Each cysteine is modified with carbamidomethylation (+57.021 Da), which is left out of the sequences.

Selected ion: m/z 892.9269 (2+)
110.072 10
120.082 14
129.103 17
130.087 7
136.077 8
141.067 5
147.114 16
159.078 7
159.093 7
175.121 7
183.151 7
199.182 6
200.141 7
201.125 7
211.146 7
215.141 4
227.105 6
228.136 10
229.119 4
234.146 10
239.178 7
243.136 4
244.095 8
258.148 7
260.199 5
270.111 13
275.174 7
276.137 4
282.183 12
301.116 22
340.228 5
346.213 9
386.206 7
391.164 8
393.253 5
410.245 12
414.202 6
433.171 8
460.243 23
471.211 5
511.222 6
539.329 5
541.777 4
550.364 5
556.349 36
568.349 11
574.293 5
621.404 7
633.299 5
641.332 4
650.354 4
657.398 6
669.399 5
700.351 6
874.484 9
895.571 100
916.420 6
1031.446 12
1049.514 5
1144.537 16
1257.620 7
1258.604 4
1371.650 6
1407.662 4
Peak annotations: y4 (460.243), b3 (301.116), y1-H2O (129.103), y10 (1144.537), y1 (147.114), y9 (1031.446), y2 (234.146), a4 (386.206), a2 (159.078), y1-NH3 (130.087), y11 (1257.620), b5-NH3 (511.222), b4 (414.202), y12 (1371.650), y8 (916.420), y5 (574.293), b6 (641.332)
Peptide call: ADNLNLLDNNNNPESK
Conf.: 0.99
Other contenders: n/a
Modified residues: none
Mass error: +3.1 ppm
Intensity explained: 28%
Bond coverage: 10 of 15
Specificity: one end was not made by the enzyme

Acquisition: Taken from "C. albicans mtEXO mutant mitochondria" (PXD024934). This sample is of Candida albicans origin. The sample: material: isolated mitochondria; extract: FASP trypsin digest. Digestion of the proteins employed trypsin. Spectra were recorded on LTQ Orbitrap Elite using HCD fragmentation.